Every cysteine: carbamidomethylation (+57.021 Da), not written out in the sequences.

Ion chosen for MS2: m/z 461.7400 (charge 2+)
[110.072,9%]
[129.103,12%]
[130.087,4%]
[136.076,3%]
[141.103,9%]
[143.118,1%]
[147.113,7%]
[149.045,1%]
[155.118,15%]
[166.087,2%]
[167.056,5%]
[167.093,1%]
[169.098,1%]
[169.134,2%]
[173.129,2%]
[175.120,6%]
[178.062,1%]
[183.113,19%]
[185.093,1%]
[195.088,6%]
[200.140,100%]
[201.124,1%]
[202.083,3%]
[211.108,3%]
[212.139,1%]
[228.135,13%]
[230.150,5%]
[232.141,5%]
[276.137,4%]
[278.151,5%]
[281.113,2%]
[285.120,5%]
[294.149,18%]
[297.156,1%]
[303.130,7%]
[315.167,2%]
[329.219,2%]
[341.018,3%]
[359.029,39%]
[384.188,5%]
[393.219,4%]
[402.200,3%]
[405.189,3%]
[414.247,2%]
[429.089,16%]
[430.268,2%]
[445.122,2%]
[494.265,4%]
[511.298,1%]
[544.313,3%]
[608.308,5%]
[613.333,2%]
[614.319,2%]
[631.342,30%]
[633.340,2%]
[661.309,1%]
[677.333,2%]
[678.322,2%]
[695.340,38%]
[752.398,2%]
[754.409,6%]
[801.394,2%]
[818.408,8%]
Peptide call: NISNTVM[+15.9949]K
Assignment confidence: 99%
Chemical formula: C37H67N11O14S
Monoisotopic mass: 921.4590 Da
Error: +7.0 ppm
Intensity explained: 63%
Neutral mass: 921.465 Da
Fragment ions: {"y1-H2O+": 129.103, "y1-NH3+": 130.087, "y1+": 147.113, "internal IS-CO": 173.129, "internal IS-H2O": 183.113, "a2+": 200.140, "internal IS": 201.124, "internal SN": 202.083, "b2-NH3+": 211.108, "b2+": 228.135, "y2-CH4SO+": 230.150, "y2-H2O+": 276.137, "internal SNT-H2O": 285.120, "y2+": 294.149, "b3-H2O+": 297.156, "internal SNT": 303.130, "b3+": 315.167, "y3-CH4SO+": 329.219, "y3+": 393.219, "internal SNTV": 402.200, "y4-CH4SO+": 430.268, "y4+": 494.265, "y5-CH4SO+": 544.313, "y5+": 608.308, "y6-CH4SO+": 631.342, "y6-H2O+": 677.333, "y6+": 695.340}

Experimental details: The sample was sourced from Homo sapiens. Conditions of this sample: strain: HEK293T; material: cells; method: Q Exactive, data-dependent MS/MS. Digestion protease: trypsin. Ion dissociation was performed by HCD.